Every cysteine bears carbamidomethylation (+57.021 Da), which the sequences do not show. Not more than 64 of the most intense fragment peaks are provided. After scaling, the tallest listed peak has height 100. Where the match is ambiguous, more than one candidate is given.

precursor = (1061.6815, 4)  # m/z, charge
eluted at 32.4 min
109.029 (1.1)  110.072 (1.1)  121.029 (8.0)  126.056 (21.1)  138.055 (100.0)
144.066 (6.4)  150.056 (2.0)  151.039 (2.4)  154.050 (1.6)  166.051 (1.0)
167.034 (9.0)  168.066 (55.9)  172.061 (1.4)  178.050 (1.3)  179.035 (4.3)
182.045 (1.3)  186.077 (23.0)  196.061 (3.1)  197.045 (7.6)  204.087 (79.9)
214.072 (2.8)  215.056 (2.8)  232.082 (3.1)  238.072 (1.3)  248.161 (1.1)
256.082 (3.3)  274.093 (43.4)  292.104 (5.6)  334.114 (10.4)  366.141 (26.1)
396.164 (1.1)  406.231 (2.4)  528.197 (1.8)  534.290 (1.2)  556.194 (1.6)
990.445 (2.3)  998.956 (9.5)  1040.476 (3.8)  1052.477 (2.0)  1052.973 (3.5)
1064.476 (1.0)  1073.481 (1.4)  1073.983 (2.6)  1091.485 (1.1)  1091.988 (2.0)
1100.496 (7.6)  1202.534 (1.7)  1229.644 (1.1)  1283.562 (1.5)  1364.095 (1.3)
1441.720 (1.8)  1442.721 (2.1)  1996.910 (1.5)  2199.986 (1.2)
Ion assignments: 248.161: y_2+, 406.231: y_4+, 534.290: y_5+, 1229.644: y_10+, 1441.720: y_12+, 396.164: b_4+, 556.194: b_5+, 138.055: oxonium HexNAc fragment, 144.066: oxonium HexNAc fragment, 168.066: oxonium HexNAc-2H2O, 186.077: oxonium HexNAc-H2O, 204.087: oxonium HexNAc, 274.093: oxonium NeuAc-H2O, 292.104: oxonium NeuAc, 366.141: oxonium HexHexNAc, 528.197: oxonium Hex2HexNAc, 998.956: Y0++, 1100.496: Y1++, 1364.095: Y4++, 1996.910: Y0+, 2199.986: Y1+, 110.072: imm(H), 1442.721: y_12+ M+1
Potential peptides:
* N[Glycan:HexNAc5Hex4NeuAc2]GSHCPDKFCLFQSATK as its M+1 isotope [0.90]
Mods: an N-glycan of composition HexNAc5Hex4NeuAc2 on N1 | Elemental formula: C171H268N32O88S2 | Bond coverage: 6 of 16 | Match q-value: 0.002

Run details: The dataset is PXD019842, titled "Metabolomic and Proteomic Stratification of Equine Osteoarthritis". Organism: Equus caballus. Sample details: material: synovial fluid; extract: native (no depletion). Proteolysis was carried out with trypsin. Instrument of acquisition: Q Exactive.